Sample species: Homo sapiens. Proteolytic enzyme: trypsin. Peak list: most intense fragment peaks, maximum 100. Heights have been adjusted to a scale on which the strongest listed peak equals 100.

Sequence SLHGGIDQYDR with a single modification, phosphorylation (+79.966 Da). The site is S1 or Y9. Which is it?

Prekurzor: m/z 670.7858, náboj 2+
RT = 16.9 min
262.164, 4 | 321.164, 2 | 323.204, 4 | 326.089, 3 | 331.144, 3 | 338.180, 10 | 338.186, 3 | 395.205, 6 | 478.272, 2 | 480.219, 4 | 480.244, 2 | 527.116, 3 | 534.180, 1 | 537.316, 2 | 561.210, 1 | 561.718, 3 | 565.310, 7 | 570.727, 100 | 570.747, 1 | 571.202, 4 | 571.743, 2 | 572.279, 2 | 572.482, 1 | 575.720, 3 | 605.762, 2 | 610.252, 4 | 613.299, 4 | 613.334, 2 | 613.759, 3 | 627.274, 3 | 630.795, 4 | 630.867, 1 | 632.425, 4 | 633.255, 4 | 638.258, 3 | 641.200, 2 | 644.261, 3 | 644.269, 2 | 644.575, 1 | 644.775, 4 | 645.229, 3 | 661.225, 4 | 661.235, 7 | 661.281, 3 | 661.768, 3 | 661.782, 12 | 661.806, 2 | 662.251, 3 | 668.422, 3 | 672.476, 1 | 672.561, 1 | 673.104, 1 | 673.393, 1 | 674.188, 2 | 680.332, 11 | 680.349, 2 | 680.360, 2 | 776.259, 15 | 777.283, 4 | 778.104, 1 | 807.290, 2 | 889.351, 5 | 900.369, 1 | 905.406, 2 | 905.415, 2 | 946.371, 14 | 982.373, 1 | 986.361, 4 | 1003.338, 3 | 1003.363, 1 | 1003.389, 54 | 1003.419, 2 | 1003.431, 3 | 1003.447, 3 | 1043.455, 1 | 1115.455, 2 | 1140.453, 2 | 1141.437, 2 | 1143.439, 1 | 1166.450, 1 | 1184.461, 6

The modification resides on Y9; written in full, SLHGGIDQY[Phospho]DR. Supporting ion data: y9++ at 570.727, y5+ at 776.259 and y8+ at 1003.389. Fit: Y9, not S1.

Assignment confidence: 0.99
Annotated peaks: 570.727 (y9++) | 1003.389 (y8+) | 776.259 (y5+) | 946.371 (y7+) | 661.782 (precursor-H2O++) | 680.332 (b7+) | 338.180 (b3+) | 565.310 (b6+) | 661.235 (y4+) | 395.205 (b4+) | 889.351 (y6+) | 986.361 (y8-NH3+) | 627.274 (y10++) | 561.718 (y9-H2O++) | 1140.453 (y9+) | 537.316 (a6+) | 1166.450 (b10+)